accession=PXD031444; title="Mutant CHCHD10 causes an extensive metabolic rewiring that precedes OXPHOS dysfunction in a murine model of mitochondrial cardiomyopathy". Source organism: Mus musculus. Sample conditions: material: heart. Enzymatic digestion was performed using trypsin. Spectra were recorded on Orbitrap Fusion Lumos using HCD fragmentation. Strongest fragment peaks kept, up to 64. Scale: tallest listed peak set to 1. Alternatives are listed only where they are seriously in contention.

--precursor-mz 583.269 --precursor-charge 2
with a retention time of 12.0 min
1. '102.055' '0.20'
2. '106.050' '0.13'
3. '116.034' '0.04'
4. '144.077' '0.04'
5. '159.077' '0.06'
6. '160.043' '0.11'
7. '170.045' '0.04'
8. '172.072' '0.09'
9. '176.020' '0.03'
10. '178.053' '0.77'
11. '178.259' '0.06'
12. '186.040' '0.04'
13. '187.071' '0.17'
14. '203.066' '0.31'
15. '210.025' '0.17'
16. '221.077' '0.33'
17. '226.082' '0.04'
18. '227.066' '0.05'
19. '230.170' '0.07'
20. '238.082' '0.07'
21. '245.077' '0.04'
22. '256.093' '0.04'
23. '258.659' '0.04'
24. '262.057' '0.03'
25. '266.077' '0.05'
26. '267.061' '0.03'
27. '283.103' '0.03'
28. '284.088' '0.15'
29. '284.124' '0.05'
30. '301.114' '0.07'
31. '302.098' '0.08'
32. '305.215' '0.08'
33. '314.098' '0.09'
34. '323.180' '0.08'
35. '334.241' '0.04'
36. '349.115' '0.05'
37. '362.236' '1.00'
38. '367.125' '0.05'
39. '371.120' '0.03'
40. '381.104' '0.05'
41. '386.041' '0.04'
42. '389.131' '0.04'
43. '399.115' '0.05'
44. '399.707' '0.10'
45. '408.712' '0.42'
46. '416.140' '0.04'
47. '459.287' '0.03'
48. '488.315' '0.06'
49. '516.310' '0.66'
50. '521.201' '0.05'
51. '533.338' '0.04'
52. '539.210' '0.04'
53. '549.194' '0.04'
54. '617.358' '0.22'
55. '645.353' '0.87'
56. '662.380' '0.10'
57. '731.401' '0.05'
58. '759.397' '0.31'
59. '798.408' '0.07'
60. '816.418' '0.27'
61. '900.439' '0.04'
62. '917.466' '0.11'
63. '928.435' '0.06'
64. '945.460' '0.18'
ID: (+304.21)-GPGENGEDS
Match confidence: 0.99
Mods: a TMTpro tag on the N-terminus
Formula: C40[13C]7H73N11[15N]2O21
Calculated mass: 1164.5220 Da
Explained intensity: 67%
Backbone bonds with an ion: 8 of 8
Source protein: Twinfilin-2 (Twf2, Q9Z0P5)
Organism: Mus musculus
Precursor neutral mass: 1164.523 Da
Ion assignments: Imm-E at 102.06 | y1 at 106.05 | int NG-CO at 144.08 | int GE-CO at 159.08 | int NG at 172.07 | int GE at 187.07 | y2-H2O at 203.07 | y2 at 221.08 | int ED-H2O at 227.07 | int ED at 245.08 | int GEN-H2O at 283.10 | int GED-H2O at 284.09 | int PGE at 284.12 | int GEN at 301.11 | int GED at 302.10 | tag ion at 305.22 | a1 at 334.24 | b1 at 362.24 | y4-H2O at 389.13 | int NGED at 416.14 | b2 at 459.29 | a3 at 488.32 | b3 at 516.31 | a4 at 617.36 | b4 at 645.35 | a5 at 731.40 | b5 at 759.40 | b6-H2O at 798.41 | b6 at 816.42 | a7 at 917.47 | b7-NH3 at 928.44 | b7 at 945.46